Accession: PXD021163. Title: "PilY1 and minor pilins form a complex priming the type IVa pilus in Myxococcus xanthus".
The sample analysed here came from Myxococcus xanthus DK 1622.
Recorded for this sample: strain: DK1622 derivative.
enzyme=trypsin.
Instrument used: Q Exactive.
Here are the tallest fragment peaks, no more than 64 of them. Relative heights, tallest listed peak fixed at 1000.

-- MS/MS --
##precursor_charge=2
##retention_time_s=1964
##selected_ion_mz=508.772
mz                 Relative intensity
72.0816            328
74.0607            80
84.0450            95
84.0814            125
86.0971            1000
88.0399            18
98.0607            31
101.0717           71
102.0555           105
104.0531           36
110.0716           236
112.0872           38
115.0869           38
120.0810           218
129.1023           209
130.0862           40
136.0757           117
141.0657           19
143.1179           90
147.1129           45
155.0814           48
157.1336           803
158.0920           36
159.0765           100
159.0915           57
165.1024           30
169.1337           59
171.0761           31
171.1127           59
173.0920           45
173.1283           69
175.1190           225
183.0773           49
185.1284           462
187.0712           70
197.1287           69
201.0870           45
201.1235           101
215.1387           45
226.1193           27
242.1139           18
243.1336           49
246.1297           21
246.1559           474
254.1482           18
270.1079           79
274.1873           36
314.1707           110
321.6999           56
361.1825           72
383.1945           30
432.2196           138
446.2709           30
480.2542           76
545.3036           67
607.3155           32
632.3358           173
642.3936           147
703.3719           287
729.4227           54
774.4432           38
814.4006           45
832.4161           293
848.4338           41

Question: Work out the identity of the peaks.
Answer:
- 84.0450: E-18 immonium
- 86.0971: L/I immonium
- 88.0399: D immonium
- 102.0555: E immonium
- 112.0872: R-17 immonium
- 141.0657: AS-18 internal
- 157.1336: a2
- 158.0920: y1-17
- 159.0765: AS internal
- 173.0920: EA-28 internal
- 173.1283: SL-28 internal
- 175.1190: y1
- 183.0773: EA-18 internal
- 185.1284: b2
- 187.0712: AD internal
- 201.0870: EA internal
- 201.1235: SL internal
- 215.1387: LE-28 internal
- 243.1336: LE internal
- 246.1559: y2
- 314.1707: b3
- 361.1825: y3
- 432.2196: y4
- 545.3036: y5
- 632.3358: y6
- 703.3719: y7
- 814.4006: y8-18
- 832.4161: y8

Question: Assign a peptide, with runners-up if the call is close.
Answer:
* ALEASLADAR, probability 0.99